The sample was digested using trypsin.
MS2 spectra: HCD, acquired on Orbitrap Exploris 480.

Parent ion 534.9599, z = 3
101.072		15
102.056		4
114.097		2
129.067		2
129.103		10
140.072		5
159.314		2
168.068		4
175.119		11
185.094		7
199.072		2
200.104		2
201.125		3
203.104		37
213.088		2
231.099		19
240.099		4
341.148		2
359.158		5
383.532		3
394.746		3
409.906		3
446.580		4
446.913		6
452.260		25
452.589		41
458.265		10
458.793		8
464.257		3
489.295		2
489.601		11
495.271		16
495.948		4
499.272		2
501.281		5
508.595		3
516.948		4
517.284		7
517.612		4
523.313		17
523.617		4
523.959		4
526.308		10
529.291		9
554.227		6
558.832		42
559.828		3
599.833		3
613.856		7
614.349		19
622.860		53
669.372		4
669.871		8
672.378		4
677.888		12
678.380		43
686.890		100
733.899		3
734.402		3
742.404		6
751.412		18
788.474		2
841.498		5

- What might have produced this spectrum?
  TEQQAEKVSLASRR
Confidence: 0.99
Next best: none close

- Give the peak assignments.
  175.119 is y1 +R, 489.295 is y4 +ASR, 788.474 is y7 +VSL, 394.746 is y7++, 458.793 is y8++ +K, 523.313 is y9++ +E, 558.832 is y10++ +A, 622.860 is y11++ +Q, 686.890 is y12++ +Q, 458.265 is y12+++, 751.412 is y13++ +E, 501.281 is y13+++, 231.099 is b2 +TE, 359.158 is b3 +Q, 672.378 is y6-NH3, 613.856 is y11-H2O++, 614.349 is y11-NH3++, 677.888 is y12-H2O++, 678.380 is y12-NH3++, 742.404 is y13-H2O++, 213.088 is b2-H2O, 341.148 is b3-H2O, 203.104 is a2, 200.104 is int QA, 201.125 is int SL, 101.072 is imm Q, 102.056 is imm E